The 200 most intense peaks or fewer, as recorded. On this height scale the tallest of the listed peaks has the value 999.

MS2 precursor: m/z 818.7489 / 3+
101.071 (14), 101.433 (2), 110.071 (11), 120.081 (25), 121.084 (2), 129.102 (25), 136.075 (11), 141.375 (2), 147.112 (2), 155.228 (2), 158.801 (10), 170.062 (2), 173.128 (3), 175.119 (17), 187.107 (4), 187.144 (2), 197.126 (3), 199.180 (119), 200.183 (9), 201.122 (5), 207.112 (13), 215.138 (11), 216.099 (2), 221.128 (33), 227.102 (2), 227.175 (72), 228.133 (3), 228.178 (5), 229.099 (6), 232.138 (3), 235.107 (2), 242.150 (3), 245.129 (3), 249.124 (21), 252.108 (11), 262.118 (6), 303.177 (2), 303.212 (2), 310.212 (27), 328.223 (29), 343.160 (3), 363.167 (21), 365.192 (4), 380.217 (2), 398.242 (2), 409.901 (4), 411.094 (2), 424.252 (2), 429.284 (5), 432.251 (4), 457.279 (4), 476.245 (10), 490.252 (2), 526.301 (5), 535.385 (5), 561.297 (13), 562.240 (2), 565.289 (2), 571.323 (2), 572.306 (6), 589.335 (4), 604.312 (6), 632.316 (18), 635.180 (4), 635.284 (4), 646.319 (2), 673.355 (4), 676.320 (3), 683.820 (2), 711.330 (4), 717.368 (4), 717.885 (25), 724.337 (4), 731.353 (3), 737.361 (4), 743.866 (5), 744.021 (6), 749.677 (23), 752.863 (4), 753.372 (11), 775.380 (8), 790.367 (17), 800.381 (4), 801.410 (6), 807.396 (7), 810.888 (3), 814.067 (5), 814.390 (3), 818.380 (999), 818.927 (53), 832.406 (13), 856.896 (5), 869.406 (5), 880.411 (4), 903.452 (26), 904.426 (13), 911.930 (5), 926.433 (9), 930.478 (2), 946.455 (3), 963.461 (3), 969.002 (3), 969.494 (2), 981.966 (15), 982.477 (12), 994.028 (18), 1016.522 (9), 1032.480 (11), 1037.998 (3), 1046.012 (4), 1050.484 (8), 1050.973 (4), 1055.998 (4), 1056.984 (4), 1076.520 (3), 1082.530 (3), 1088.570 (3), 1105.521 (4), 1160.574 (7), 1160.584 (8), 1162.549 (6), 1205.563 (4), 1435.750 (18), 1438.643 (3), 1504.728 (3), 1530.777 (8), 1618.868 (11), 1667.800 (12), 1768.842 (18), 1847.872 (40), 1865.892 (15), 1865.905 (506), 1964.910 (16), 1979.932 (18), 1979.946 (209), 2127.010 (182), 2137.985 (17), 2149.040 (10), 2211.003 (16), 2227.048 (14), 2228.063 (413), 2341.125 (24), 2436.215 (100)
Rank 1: LLTFNPTYC[Carbamidomethyl]ALKELNDEERK
Chance of being right: 0.99
Alternative assignments: -
Modified residues: carbamidomethylation on C9; Formula: C108H172N28O35S; Monoisotopic mass: 2453.2261 Da; Bond coverage: 16 of 19; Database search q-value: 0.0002; Observed mass: 2453.225 Da; Residues whose order the peaks leave open: C9-L11, K12-E13
Annotated peaks: [(1865.905, "y15"), (2228.063, "y18"), (1979.946, "y16"), (2127.010, "y17"), (199.180, "a2"), (227.175, "b2"), (1847.872, "y15-H2O"), (221.128, "internal-TF-CO"), (328.223, "b3"), (310.212, "b3-H2O"), (903.452, "y7"), (120.081, "imm F"), (129.102, "y1-H2O"), (2341.125, "y19"), (363.167, "internal-TFN"), (249.124, "internal-TF"), (1768.842, "y14"), (790.367, "y6"), (981.966, "y16-NH3++"), (561.297, "y4"), (1667.800, "y13"), (215.138, "internal-LT"), (136.075, "imm Y"), (200.183, "a2 isotope"), (1160.584, "y9"), (262.118, "internal-FN"), (1162.549, "y19-NH3++"), (572.306, "b5-NH3"), (228.178, "b2 isotope"), (743.866, "y12-H2O++"), (432.251, "y3"), (589.335, "b5"), (1105.521, "y18-H2O++"), (457.279, "b4-H2O"), (343.160, "internal-LND"), (1504.728, "y12"), (228.133, "internal-LN"), (1076.520, "b18++"), (676.320, "y5"), (197.126, "internal-LT-H2O"), (303.212, "y2"), (187.144, "internal-LT-CO"), (571.323, "b5-H2O"), (147.112, "y1"), (121.084, "imm F isotope")]

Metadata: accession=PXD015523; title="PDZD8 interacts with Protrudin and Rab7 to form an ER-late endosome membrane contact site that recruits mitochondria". Sample species: Homo sapiens. Recorded for this sample: strain: HCT116; material: cells; treatment: DSP crosslinking; extract: immunoprecipitation, on-bead tryptic digest. Protease: trypsin. Data acquired on Q Exactive Plus. These are deconvoluted peaks, so an ion of higher charge, the precursor included, can appear at its 1+ m/z.